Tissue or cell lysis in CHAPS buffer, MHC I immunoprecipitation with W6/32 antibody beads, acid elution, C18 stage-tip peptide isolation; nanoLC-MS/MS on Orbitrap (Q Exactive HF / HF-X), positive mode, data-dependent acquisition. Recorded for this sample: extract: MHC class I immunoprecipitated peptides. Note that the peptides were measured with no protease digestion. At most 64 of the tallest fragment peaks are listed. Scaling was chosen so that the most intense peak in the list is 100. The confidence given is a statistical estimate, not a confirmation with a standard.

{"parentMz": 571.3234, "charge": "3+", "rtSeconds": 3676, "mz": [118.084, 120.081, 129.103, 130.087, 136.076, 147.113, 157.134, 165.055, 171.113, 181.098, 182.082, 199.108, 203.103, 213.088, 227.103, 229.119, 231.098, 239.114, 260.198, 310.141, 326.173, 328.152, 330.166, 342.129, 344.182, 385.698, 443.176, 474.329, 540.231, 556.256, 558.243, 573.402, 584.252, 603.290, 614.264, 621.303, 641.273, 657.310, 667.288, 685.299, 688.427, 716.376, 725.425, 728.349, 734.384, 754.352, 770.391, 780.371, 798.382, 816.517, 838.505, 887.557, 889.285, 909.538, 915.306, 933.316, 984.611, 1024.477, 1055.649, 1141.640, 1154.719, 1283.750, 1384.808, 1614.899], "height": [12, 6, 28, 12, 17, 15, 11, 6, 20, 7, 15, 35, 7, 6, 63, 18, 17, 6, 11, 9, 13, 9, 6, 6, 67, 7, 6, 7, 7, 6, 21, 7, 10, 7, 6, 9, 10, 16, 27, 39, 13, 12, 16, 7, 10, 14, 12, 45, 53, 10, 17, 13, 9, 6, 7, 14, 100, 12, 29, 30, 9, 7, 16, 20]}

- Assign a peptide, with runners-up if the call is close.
  PTETEVAPAKDVTLLK
Reliability: 0.99

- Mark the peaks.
  y1-H2O+ (129.103), y1-NH3+ (130.087), y1+ (147.113), a2+ (171.113), b2-H2O+ (181.098), b2+ (199.108), y2+ (260.198), b3-H2O+ (310.141), b3+ (328.152), int. TEV (330.166), y4+ (474.329), b5-H2O+ (540.231), b5+ (558.243), y5+ (573.402), b6+ (657.310), y6+ (688.427), b7+ (728.349), y7+ (816.517), y8+ (887.557), y9+ (984.611), y10+ (1055.649), y11+ (1154.719), y12+ (1283.750), y13+ (1384.808), y15+ (1614.899)